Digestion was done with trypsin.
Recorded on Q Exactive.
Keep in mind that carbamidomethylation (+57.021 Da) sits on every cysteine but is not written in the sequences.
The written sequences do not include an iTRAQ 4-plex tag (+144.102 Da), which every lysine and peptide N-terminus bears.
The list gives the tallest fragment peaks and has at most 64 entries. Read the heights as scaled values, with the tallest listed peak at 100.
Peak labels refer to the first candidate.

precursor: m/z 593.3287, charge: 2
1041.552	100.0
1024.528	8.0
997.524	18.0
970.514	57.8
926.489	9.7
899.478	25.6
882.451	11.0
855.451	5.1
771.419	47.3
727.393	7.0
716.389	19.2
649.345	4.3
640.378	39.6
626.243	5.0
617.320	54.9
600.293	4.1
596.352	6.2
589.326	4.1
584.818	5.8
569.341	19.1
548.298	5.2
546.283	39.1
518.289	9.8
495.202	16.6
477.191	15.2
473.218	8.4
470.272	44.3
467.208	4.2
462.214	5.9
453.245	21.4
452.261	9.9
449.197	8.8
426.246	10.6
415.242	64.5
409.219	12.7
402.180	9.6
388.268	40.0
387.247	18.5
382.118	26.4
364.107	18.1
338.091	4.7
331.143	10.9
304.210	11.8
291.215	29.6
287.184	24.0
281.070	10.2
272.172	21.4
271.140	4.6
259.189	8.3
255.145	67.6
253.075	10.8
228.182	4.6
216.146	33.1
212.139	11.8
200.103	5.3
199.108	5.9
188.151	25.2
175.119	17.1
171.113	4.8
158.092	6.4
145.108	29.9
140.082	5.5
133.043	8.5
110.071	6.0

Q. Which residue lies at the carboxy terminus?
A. R, arginine.

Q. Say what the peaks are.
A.
175.119 → y1 +R
272.172 → y2 +P
470.272 → y4 +PT
569.341 → y5 +V
640.378 → y6 +A
771.419 → y7 +M
899.478 → y8 +Q
970.514 → y9 +A
216.146 → b1 +A
287.184 → b2 +A
415.242 → b3 +Q
546.283 → b4 +M
617.320 → b5 +A
716.389 → b6 +V
158.092 → y1-NH3
255.145 → y2-NH3
452.261 → y4-H2O
453.245 → y4-NH3
882.451 → y8-NH3
600.293 → b5-NH3
188.151 → a1
259.189 → a2
387.247 → a3
518.289 → a4
589.326 → a5
584.818 → precursor-NH3++
171.113 → int AV
199.108 → int PT
200.103 → int AQ
331.143 → int AQM
402.180 → int AQMA
145.108 → intact tag

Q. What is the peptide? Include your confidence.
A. AAQMAVPTPR
Reliability: 0.99
Could also be: none found